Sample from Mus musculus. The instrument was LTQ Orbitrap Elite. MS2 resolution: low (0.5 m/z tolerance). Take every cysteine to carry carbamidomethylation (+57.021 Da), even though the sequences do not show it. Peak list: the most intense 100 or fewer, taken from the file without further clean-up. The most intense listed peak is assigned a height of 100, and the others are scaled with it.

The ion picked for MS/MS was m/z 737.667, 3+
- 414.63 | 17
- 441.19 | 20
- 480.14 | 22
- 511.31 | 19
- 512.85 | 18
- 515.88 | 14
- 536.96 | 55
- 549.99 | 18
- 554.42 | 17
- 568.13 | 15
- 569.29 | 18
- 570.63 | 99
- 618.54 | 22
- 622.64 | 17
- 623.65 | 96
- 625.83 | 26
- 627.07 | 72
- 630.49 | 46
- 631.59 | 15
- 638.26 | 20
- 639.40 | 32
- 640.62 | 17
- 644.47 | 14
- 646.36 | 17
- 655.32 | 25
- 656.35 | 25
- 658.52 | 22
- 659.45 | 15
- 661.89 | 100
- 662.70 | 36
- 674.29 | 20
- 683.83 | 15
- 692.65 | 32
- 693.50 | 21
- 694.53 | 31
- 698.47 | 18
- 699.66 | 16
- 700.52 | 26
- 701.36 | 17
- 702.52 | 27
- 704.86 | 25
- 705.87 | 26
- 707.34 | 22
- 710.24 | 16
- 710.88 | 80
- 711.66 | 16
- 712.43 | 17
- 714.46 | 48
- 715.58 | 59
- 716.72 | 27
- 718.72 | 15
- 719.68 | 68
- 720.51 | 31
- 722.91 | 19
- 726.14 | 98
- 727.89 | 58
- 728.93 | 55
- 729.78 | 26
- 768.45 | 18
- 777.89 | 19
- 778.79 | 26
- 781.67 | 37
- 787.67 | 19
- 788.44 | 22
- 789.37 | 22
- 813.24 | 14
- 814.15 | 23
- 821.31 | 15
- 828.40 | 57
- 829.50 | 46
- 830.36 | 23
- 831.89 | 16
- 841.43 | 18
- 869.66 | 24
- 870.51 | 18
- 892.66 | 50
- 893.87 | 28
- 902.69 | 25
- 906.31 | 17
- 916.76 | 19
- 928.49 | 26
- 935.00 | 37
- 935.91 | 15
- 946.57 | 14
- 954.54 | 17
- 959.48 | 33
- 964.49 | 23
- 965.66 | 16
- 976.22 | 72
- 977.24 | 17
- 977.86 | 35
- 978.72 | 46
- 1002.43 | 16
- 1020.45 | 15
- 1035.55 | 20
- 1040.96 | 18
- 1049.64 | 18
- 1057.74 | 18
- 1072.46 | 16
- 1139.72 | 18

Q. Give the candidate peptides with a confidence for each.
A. IDDGHRLCGDLMNCLHER [firm]

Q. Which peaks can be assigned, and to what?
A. y(3) = 441.19; b(9)^2 = 512.85; y(8)^2 = 536.96; y(4) = 554.42; b(10)^2 = 570.63; y(15)^3 = 623.65; b(11)^2 = 627.07; y(16)^3 = 661.89; b(12)^2 = 692.65; y(5) = 714.46; y(6) = 828.40; y(14)^2 = 906.31; b(16)^2 = 954.54; y(7) = 959.48; y(17)^2 = 1049.64; y(8) = 1072.46